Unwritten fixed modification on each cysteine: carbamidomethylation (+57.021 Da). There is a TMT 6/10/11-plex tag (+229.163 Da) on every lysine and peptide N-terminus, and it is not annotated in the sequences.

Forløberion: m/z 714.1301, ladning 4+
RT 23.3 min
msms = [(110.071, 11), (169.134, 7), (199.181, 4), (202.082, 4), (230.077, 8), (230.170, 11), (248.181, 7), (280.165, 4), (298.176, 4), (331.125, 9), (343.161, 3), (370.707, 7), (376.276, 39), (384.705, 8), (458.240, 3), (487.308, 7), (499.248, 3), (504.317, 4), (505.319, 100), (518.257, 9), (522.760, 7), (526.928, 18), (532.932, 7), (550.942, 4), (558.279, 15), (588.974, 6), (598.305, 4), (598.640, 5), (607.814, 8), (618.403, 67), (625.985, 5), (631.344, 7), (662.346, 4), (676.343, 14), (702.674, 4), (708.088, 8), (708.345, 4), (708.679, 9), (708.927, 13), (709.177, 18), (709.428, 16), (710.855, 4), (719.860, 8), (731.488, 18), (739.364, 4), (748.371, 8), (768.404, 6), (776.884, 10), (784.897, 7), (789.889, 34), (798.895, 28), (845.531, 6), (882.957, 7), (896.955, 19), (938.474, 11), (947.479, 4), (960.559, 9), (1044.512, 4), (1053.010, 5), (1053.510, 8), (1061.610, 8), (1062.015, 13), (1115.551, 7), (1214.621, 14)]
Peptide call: LCQHFEAVHSGTPVTN[Deamidated]NLLEK (0.80); LCQHFEAVHSGTPVTNN[Deamidated]LLEK (0.15)
The peaks do not settle the modification site.
From protein: Sperm acrosome-associated protein 9 (SPACA9, Q96E40) | Neutral mass: 2852.491 Da
Assigned peaks (top candidate):
376.28	y(1)+
505.32	y(2)+
618.40	y(3)+
731.49	y(4)+
845.53	y(5)+
960.56	y(6)+
1061.61	y(7)+
631.34	b(3)+
768.40	b(4)+
384.71	b(4)++
458.24	b(5)++
1044.51	b(6)+
522.76	b(6)++
1115.55	b(7)+
558.28	b(7)++
1214.62	b(8)+
607.81	b(8)++
676.34	b(9)++
719.86	b(10)++
748.37	b(11)++
499.25	b(11)+++
798.90	b(12)++
532.93	b(12)+++
896.96	b(14)++
598.31	b(14)+++
947.48	b(15)++
1062.02	b(17)++
708.35	b(17)+++
487.31	y(2)-H2O+
710.86	b(10)-H2O++
739.36	b(11)-H2O++
789.89	b(12)-H2O++
938.47	b(15)-H2O++
1053.01	b(17)-H2O++
1053.51	b(17)-NH3++
202.08	internal N[Deamidated]N-CO
230.08	internal N[Deamidated]N
280.17	internal TPV-H2O
298.18	internal TPV
331.13	internal TN[Deamidated]N
343.16	internal N[Deamidated]NL
110.07	imm(H)
230.17	cleaved tag
598.64	b(14)+++ M+1
708.68	b(17)+++ M+1

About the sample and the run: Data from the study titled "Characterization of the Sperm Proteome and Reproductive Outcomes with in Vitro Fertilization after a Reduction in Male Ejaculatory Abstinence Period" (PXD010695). In terms of species, the sample is from Homo sapiens. enzyme=trypsin. MS2 spectra: HCD, acquired on Orbitrap Fusion.